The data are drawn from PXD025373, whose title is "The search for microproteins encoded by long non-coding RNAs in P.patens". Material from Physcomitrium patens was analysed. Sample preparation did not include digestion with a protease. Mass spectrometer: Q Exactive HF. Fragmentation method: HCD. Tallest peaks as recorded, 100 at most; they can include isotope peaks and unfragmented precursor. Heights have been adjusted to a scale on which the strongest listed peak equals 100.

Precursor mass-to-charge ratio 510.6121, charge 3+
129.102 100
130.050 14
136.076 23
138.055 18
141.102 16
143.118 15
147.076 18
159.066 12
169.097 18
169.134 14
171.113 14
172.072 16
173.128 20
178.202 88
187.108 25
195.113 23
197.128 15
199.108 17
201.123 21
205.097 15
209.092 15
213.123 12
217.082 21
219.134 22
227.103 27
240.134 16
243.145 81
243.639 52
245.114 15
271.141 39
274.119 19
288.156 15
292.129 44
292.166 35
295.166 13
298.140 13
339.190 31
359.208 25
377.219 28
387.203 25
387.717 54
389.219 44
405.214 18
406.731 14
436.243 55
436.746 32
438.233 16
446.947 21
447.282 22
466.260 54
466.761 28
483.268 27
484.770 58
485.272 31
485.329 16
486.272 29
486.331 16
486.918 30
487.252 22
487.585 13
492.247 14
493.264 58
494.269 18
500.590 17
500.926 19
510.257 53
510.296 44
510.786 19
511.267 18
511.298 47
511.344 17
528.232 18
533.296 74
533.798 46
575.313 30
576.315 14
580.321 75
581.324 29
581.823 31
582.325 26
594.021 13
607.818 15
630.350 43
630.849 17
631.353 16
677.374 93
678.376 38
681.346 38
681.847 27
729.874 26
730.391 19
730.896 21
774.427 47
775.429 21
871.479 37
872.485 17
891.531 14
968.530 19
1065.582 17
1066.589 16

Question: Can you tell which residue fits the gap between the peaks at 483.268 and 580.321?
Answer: The peaks are 97.053 apart, matching proline (P) with residue mass 97.053.

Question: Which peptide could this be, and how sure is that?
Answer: GGGVPPPPPPPPPPRGG
How sure: very high

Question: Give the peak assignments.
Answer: 172.072 b3, 243.145 a4, 271.141 b4, 292.166 PPP internal, 339.190 y7(2+), 387.717 y8(2+), 389.219 PPPP internal, 436.243 y9(2+), 436.746 y9(2+) M+1, 483.268 y5, 484.770 y10(2+), 485.272 y10(2+) M+1, 486.272 PPPPP internal, 533.296 y11(2+), 533.798 y11(2+) M+1, 580.321 y6, 581.324 y6 M+1, 581.823 y12(2+), 582.325 y12(2+) M+1, 630.350 y13(2+), 630.849 y13(2+) M+1, 631.353 y13(2+) M+2, 677.374 y7, 678.376 y7 M+1, 774.427 y8, 775.429 y8 M+1, 871.479 y9, 872.485 y9 M+1, 968.530 y10, 1065.582 y11, 1066.589 y11 M+1

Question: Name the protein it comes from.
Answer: Chloroplast unusual positioning 1B (LOC112292149, A0A7I4B2K3), residues 806 to 822; the same sequence is also encoded elsewhere (other genes: 1).

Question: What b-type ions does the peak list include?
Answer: b3 and b4.

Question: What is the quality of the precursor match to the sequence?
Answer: m/z (calc) = 510.6123; error = -0.4 ppm.